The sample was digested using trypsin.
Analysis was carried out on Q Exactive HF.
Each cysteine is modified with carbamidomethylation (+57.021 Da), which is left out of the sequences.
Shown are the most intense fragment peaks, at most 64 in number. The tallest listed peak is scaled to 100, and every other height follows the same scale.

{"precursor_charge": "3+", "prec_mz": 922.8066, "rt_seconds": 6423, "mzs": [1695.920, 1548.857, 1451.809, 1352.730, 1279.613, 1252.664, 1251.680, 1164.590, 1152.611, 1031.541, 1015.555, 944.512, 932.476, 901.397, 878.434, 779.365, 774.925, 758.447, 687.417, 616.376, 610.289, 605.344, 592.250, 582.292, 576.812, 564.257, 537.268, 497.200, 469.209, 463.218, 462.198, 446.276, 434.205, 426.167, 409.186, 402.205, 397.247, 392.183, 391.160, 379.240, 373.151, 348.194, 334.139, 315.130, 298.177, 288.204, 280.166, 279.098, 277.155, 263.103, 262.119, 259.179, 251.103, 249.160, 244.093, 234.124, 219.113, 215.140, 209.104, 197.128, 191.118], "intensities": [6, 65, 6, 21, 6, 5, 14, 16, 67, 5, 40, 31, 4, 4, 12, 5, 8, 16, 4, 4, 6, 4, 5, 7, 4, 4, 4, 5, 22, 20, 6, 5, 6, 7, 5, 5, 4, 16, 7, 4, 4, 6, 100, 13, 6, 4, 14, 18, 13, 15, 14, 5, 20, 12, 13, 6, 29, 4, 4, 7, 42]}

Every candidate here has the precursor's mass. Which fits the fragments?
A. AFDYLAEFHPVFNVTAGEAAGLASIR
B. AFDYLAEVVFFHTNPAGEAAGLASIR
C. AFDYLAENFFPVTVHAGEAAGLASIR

Best fit: C

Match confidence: 0.90
Fragment annotation: 191.118 a2 | 197.128 internal-PV | 209.104 internal-HA | 219.113 b2 | 234.124 internal-NF-CO | 244.093 internal-EN | 249.160 internal-YL-CO | 251.103 internal-DY-CO | 262.119 internal-NF | 263.103 internal-FD | 277.155 internal-YL | 279.098 internal-DY | 280.166 internal-PVT-H2O | 288.204 y2 | 298.177 internal-PVT | 315.130 internal-AEN | 334.139 b3 | 348.194 internal-YLA | 373.151 internal-ENF-H2O | 391.160 internal-ENF | 392.183 internal-DYL | 397.247 internal-PVTV | 409.186 internal-NFF | 426.167 internal-FDY | 446.276 y4 | 462.198 internal-AENF | 463.218 internal-DYLA | 469.209 a4 | 497.200 b4 | 576.812 y12++ | 582.292 a5 | 605.344 internal-PVTVHA | 610.289 b5 | 616.376 y6 | 687.417 y7 | 758.447 y8 | 774.925 y16++ | 944.512 y10 | 1015.555 y11 | 1152.611 y12 | 1251.680 y13 | 1352.730 y14 | 1451.809 y15 | 1548.857 y16 | 1695.920 y17